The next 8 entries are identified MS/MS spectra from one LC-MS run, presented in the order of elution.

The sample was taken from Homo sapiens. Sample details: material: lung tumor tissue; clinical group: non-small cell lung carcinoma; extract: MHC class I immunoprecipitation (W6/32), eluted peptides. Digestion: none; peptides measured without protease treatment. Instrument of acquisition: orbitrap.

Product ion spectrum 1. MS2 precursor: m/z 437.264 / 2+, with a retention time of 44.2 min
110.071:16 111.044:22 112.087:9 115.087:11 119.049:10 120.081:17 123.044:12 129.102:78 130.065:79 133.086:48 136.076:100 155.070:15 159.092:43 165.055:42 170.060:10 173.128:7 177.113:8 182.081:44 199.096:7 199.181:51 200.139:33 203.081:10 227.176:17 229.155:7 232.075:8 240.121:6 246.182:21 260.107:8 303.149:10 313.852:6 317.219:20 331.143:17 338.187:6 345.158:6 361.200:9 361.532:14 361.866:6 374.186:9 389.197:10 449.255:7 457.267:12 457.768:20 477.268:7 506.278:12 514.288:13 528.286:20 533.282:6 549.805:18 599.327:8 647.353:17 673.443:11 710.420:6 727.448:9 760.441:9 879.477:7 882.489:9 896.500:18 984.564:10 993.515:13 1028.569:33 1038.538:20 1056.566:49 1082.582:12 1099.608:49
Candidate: ILACGVAKV
P(correct): 90%
Other possibilities: n/a
Theoretical neutral mass: 872.5154 Da; From protein: Thioredoxin-interacting protein (TXNIP, Q9H3M7); Species: Homo sapiens
Assigned peaks:
110.071 16 ?
111.044 22 ?
112.087 9 ?
115.087 11 ?
119.049 10 ?
120.081 17 ?
123.044 12 ?
129.102 78 ?
130.065 79 ?
133.086 48 ?
136.076 100 ?
155.070 15 ?
159.092 43 ?
165.055 42 ?
170.060 10 ?
173.128 7 ?
177.113 8 ?
182.081 44 ?
199.096 7 ?
199.181 51 a(2)
200.139 33 ?
203.081 10 ?
227.176 17 b(2)
229.155 7 y(2)-NH3
232.075 8 ?
240.121 6 ?
246.182 21 y(2)
260.107 8 ?
303.149 10 ?
313.852 6 ?
317.219 20 y(3)
331.143 17 ?
338.187 6 ?
345.158 6 ?
361.200 9 ?
361.532 14 ?
361.866 6 ?
374.186 9 ?
389.197 10 ?
449.255 7 ?
457.267 12 ?
457.768 20 ?
477.268 7 ?
506.278 12 ?
514.288 13 ?
528.286 20 ?
533.282 6 ?
549.805 18 ?
599.327 8 ?
647.353 17 y(7)
673.443 11 ?
710.420 6 ?
727.448 9 ?
760.441 9 y(8)
879.477 7 ?
882.489 9 ?
896.500 18 ?
984.564 10 ?
993.515 13 ?
1028.569 33 ?
1038.538 20 ?
1056.566 49 ?
1082.582 12 ?
1099.608 49 ?

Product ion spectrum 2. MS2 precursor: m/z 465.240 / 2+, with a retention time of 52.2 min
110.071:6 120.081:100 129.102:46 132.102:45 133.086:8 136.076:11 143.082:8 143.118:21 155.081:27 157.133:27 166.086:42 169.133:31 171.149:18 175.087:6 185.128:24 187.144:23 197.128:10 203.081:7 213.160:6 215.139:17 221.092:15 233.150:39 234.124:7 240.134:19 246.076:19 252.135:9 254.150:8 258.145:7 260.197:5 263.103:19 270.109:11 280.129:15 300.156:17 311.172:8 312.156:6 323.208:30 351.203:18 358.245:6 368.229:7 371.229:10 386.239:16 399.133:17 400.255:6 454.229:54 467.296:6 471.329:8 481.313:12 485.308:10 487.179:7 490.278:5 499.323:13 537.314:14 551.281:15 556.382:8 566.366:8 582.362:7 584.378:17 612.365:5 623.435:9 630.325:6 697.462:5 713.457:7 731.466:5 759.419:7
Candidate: LADPGPVNF
P(correct): 99%
Other possibilities: n/a
Theoretical neutral mass: 928.4654 Da; From protein: Protein YIPF6 (YIPF6, Q96EC8); Species: Homo sapiens
Assigned peaks:
110.071 6 ?
120.081 100 F immonium
129.102 46 ?
132.102 45 ?
133.086 8 ?
136.076 11 ?
143.082 8 ?
143.118 21 ?
155.081 27 ?
157.133 27 a(2)
166.086 42 y(1)
169.133 31 ?
171.149 18 ?
175.087 6 ?
185.128 24 b(2)
187.144 23 ?
197.128 10 ?
203.081 7 ?
213.160 6 ?
215.139 17 ?
221.092 15 ?
233.150 39 ?
234.124 7 ?
240.134 19 ?
246.076 19 ?
252.135 9 int. PGP
254.150 8 int. GPV
258.145 7 ?
260.197 5 ?
263.103 19 y(2)-NH3
270.109 11 int. DPG
280.129 15 y(2)
300.156 17 b(3)
311.172 8 int. PVN
312.156 6 ?
323.208 30 ?
351.203 18 int. PGPV
358.245 6 ?
368.229 7 ?
371.229 10 ?
386.239 16 ?
399.133 17 ?
400.255 6 ?
454.229 54 b(5)
467.296 6 ?
471.329 8 ?
481.313 12 ?
485.308 10 ?
487.179 7 ?
490.278 5 ?
499.323 13 ?
537.314 14 ?
551.281 15 b(6)
556.382 8 ?
566.366 8 ?
582.362 7 ?
584.378 17 ?
612.365 5 ?
623.435 9 ?
630.325 6 y(6)
697.462 5 ?
713.457 7 ?
731.466 5 ?
759.419 7 ?

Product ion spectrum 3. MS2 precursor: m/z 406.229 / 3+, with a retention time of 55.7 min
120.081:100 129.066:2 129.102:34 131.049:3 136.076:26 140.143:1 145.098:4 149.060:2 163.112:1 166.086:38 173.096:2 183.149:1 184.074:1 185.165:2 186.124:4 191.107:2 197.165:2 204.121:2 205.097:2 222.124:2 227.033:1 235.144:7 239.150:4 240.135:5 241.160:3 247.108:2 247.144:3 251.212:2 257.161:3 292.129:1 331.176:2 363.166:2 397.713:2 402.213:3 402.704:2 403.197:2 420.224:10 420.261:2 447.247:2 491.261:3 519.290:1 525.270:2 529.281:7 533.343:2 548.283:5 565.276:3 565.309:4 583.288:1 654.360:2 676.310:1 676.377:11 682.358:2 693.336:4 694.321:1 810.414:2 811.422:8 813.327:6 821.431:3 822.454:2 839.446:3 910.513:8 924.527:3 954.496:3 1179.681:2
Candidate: KQYAGKYVLF
P(correct): 99%
Other possibilities: n/a
Theoretical neutral mass: 1215.6652 Da; From protein: Glutathione peroxidase 3 (GPX3, P22352); Species: Homo sapiens
Assigned peaks:
120.081 100 b(2)-H2O++
129.066 2 int. AG
129.102 34 ?
131.049 3 ?
136.076 26 Y immonium
140.143 1 ?
145.098 4 ?
149.060 2 ?
163.112 1 ?
166.086 38 y(1)
173.096 2 ?
183.149 1 ?
184.074 1 ?
185.165 2 ?
186.124 4 int. GK
191.107 2 ?
197.165 2 ?
204.121 2 ?
205.097 2 ?
222.124 2 ?
227.033 1 ?
235.144 7 ?
239.150 4 b(2)-H2O
240.135 5 b(2)-NH3
241.160 3 ?
247.108 2 ?
247.144 3 ?
251.212 2 ?
257.161 3 b(2)
292.129 1 int. QY
331.176 2 ?
363.166 2 int. QYA
397.713 2 ?
402.213 3 b(3)-H2O
402.704 2 ?
403.197 2 b(3)-NH3
420.224 10 b(3)
420.261 2 ?
447.247 2 ?
491.261 3 b(4)
519.290 1 ?
525.270 2 ?
529.281 7 ?
533.343 2 ?
548.283 5 b(5)
565.276 3 ?
565.309 4 ?
583.288 1 ?
654.360 2 ?
676.310 1 ?
676.377 11 b(6)
682.358 2 ?
693.336 4 ?
694.321 1 ?
810.414 2 ?
811.422 8 ?
813.327 6 ?
821.431 3 b(7)-H2O
822.454 2 ?
839.446 3 b(7)
910.513 8 ?
924.527 3 ?
954.496 3 ?
1179.681 2 ?

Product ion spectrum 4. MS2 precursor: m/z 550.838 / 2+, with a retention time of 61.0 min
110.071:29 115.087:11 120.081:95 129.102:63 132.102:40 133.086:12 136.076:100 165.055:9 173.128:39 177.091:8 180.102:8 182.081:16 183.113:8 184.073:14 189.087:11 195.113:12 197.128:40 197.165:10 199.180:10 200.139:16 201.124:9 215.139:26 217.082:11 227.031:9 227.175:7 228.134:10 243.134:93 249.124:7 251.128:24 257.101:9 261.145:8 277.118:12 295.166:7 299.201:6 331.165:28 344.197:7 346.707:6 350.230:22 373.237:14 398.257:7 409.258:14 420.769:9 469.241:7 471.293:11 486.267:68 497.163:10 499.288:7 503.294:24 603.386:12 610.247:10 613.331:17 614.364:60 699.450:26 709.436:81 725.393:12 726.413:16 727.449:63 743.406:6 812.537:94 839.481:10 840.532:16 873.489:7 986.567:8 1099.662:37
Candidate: RLTDKLLEL
P(correct): 99%
Other possibilities: n/a
Theoretical neutral mass: 1099.6601 Da; From protein: Serine/threonine-protein kinase ATR (ATR, Q13535); Species: Homo sapiens
Assigned peaks:
110.071 29 ?
115.087 11 ?
120.081 95 ?
129.102 63 ?
132.102 40 y(1)
133.086 12 ?
136.076 100 ?
165.055 9 ?
173.128 39 ?
177.091 8 ?
180.102 8 ?
182.081 16 ?
183.113 8 ?
184.073 14 ?
189.087 11 ?
195.113 12 ?
197.128 40 ?
197.165 10 ?
199.180 10 ?
200.139 16 ?
201.124 9 ?
215.139 26 ?
217.082 11 ?
227.031 9 ?
227.175 7 ?
228.134 10 ?
243.134 93 y(2)-H2O
249.124 7 ?
251.128 24 ?
257.101 9 ?
261.145 8 y(2)
277.118 12 ?
295.166 7 ?
299.201 6 y(5)-H2O++
331.165 28 ?
344.197 7 ?
346.707 6 ?
350.230 22 ?
373.237 14 ?
398.257 7 ?
409.258 14 ?
420.769 9 b(7)++
469.241 7 b(4)-NH3
471.293 11 ?
486.267 68 b(4)
497.163 10 ?
499.288 7 ?
503.294 24 ?
603.386 12 ?
610.247 10 ?
613.331 17 ?
614.364 60 b(5)
699.450 26 a(6)
709.436 81 b(6)-H2O
725.393 12 ?
726.413 16 ?
727.449 63 b(6)
743.406 6 ?
812.537 94 a(7)
839.481 10 ?
840.532 16 b(7)
873.489 7 ?
986.567 8 ?
1099.662 37 ?

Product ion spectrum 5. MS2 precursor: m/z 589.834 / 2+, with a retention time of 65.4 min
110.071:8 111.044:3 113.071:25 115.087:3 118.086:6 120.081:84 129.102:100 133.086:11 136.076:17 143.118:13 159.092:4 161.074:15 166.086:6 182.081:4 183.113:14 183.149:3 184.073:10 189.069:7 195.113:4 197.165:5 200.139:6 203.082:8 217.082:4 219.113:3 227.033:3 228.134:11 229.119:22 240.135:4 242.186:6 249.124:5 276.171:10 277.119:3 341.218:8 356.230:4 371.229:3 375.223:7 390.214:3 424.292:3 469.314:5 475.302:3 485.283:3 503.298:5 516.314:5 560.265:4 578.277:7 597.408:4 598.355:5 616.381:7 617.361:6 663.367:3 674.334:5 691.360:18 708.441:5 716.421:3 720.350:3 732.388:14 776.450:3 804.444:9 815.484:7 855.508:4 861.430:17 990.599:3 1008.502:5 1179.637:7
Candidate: GMFKNLLKEV
P(correct): 99%
Other possibilities: n/a
Theoretical neutral mass: 1177.6529 Da; From protein: DNA-directed RNA polymerase II subunit RPB2 (POLR2B, P30876); Species: Homo sapiens
Assigned peaks:
110.071 8 ?
111.044 3 ?
113.071 25 ?
115.087 3 ?
118.086 6 y(1)
120.081 84 F immonium
129.102 100 ?
133.086 11 ?
136.076 17 ?
143.118 13 ?
159.092 4 ?
161.074 15 a(2)
166.086 6 ?
182.081 4 ?
183.113 14 ?
183.149 3 ?
184.073 10 ?
189.069 7 b(2)
195.113 4 ?
197.165 5 ?
200.139 6 ?
203.082 8 ?
217.082 4 ?
219.113 3 ?
227.033 3 ?
228.134 11 ?
229.119 22 y(2)-H2O
240.135 4 ?
242.186 6 ?
249.124 5 ?
276.171 10 ?
277.119 3 ?
341.218 8 int. NLL
356.230 4 int. KNL
371.229 3 int. LKE
375.223 7 y(3)
390.214 3 int. FKN
424.292 3 ?
469.314 5 int. KNLL
475.302 3 ?
485.283 3 ?
503.298 5 int. FKNL
516.314 5 ?
560.265 4 b(5)-H2O
578.277 7 b(5)
597.408 4 ?
598.355 5 ?
616.381 7 ?
617.361 6 ?
663.367 3 a(6)
674.334 5 b(6)-NH3
691.360 18 b(6)
708.441 5 ?
716.421 3 ?
720.350 3 ?
732.388 14 ?
776.450 3 a(7)
804.444 9 b(7)
815.484 7 ?
855.508 4 ?
861.430 17 ?
990.599 3 y(8)
1008.502 5 ?
1179.637 7 ?

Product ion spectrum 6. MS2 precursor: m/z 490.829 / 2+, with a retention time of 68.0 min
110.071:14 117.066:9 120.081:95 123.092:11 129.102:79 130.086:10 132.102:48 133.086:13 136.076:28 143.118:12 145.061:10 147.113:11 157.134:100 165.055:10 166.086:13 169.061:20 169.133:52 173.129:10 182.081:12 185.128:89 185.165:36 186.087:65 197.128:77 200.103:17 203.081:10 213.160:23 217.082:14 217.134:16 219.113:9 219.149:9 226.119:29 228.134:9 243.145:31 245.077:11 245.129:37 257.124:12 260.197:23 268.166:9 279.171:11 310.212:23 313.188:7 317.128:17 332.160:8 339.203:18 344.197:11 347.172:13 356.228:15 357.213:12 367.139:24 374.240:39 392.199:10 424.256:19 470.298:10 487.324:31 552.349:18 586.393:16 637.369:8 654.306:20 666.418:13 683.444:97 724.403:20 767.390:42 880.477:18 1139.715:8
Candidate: ALIPVINKL
P(correct): 99%
Other possibilities: n/a
Theoretical neutral mass: 979.6430 Da; From protein: Dynamin-1-like protein (DNM1L, O00429); Species: Homo sapiens
Assigned peaks:
110.071 14 ?
117.066 9 ?
120.081 95 ?
123.092 11 ?
129.102 79 ?
130.086 10 ?
132.102 48 y(1)
133.086 13 ?
136.076 28 ?
143.118 12 ?
145.061 10 ?
147.113 11 ?
157.134 100 a(2)
165.055 10 ?
166.086 13 ?
169.061 20 ?
169.133 52 ?
173.129 10 ?
182.081 12 ?
185.128 89 b(2)
185.165 36 ?
186.087 65 ?
197.128 77 ?
200.103 17 ?
203.081 10 ?
213.160 23 ?
217.082 14 ?
217.134 16 ?
219.113 9 ?
219.149 9 ?
226.119 29 ?
228.134 9 ?
243.145 31 ?
245.077 11 ?
245.129 37 ?
257.124 12 ?
260.197 23 y(2)
268.166 9 ?
279.171 11 ?
310.212 23 int. IPV
313.188 7 ?
317.128 17 ?
332.160 8 ?
339.203 18 ?
344.197 11 ?
347.172 13 ?
356.228 15 y(3)-H2O
357.213 12 y(3)-NH3
367.139 24 ?
374.240 39 y(3)
392.199 10 ?
424.256 19 int. PVIN
470.298 10 y(4)-NH3
487.324 31 y(4)
552.349 18 int. PVINK
586.393 16 y(5)
637.369 8 ?
654.306 20 ?
666.418 13 y(6)-NH3
683.444 97 y(6)
724.403 20 ?
767.390 42 ?
880.477 18 ?
1139.715 8 ?

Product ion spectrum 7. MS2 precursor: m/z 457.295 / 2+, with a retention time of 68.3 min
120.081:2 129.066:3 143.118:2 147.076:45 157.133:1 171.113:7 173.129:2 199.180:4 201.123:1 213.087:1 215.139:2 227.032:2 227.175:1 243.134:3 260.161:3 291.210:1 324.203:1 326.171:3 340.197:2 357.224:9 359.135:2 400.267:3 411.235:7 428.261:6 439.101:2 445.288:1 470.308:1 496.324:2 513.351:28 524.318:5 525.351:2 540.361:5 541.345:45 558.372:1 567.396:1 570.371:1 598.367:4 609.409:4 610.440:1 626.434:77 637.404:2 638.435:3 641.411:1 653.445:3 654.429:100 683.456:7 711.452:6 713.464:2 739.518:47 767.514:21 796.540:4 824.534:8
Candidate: SLRALLLGA
P(correct): 99%
Other possibilities: n/a
Theoretical neutral mass: 912.5757 Da; From protein: Insulin-like growth factor-binding protein 7 (IGFBP7, Q16270); Species: Homo sapiens
Assigned peaks:
120.081 2 ?
129.066 3 y(2)-H2O
143.118 2 int. LG-CO
147.076 45 y(2)
157.133 1 ?
171.113 7 int. LG
173.129 2 a(2)
199.180 4 int. LL-CO
201.123 1 b(2)
213.087 1 ?
215.139 2 ?
227.032 2 ?
227.175 1 int. LL
243.134 3 ?
260.161 3 y(3)
291.210 1 ?
324.203 1 ?
326.171 3 ?
340.197 2 b(3)-NH3
357.224 9 b(3)
359.135 2 ?
400.267 3 a(4)
411.235 7 b(4)-NH3
428.261 6 b(4)
439.101 2 ?
445.288 1 ?
470.308 1 ?
496.324 2 ?
513.351 28 a(5)
524.318 5 b(5)-NH3
525.351 2 ?
540.361 5 ?
541.345 45 b(5)
558.372 1 ?
567.396 1 ?
570.371 1 ?
598.367 4 ?
609.409 4 ?
610.440 1 ?
626.434 77 a(6)
637.404 2 b(6)-NH3
638.435 3 ?
641.411 1 ?
653.445 3 ?
654.429 100 b(6)
683.456 7 ?
711.452 6 ?
713.464 2 y(7)
739.518 47 a(7)
767.514 21 b(7)
796.540 4 a(8)
824.534 8 b(8)

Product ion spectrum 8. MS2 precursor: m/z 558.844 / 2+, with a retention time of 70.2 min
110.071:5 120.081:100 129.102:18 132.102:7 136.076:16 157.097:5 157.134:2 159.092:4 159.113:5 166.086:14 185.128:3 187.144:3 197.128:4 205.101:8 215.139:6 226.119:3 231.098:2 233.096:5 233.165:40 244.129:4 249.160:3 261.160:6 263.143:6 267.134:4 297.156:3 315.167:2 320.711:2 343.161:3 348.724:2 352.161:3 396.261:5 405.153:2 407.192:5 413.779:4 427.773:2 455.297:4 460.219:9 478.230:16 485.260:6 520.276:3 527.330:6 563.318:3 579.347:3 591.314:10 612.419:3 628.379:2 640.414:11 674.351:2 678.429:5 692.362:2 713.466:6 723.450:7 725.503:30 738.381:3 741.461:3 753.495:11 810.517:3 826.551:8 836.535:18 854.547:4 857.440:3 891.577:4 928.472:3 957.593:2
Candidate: RLKELLTML
P(correct): 90%
Other possibilities: n/a
Theoretical neutral mass: 1115.6737 Da; From protein: Nesprin-3 (SYNE3, Q6ZMZ3); Species: Homo sapiens
Assigned peaks:
110.071 5 ?
120.081 100 ?
129.102 18 ?
132.102 7 y(1)
136.076 16 ?
157.097 5 ?
157.134 2 ?
159.092 4 ?
159.113 5 ?
166.086 14 ?
185.128 3 ?
187.144 3 ?
197.128 4 ?
205.101 8 ?
215.139 6 ?
226.119 3 ?
231.098 2 ?
233.096 5 ?
233.165 40 ?
244.129 4 ?
249.160 3 ?
261.160 6 ?
263.143 6 y(2)
267.134 4 ?
297.156 3 ?
315.167 2 ?
320.711 2 b(5)++
343.161 3 ?
348.724 2 ?
352.161 3 ?
396.261 5 ?
405.153 2 ?
407.192 5 ?
413.779 4 ?
427.773 2 b(7)++
455.297 4 ?
460.219 9 ?
478.230 16 ?
485.260 6 ?
520.276 3 ?
527.330 6 b(4)
563.318 3 ?
579.347 3 ?
591.314 10 ?
612.419 3 a(5)
628.379 2 ?
640.414 11 b(5)
674.351 2 ?
678.429 5 ?
692.362 2 ?
713.466 6 ?
723.450 7 ?
725.503 30 a(6)
738.381 3 ?
741.461 3 ?
753.495 11 b(6)
810.517 3 ?
826.551 8 a(7)
836.535 18 b(7)-H2O
854.547 4 b(7)
857.440 3 ?
891.577 4 ?
928.472 3 ?
957.593 2 ?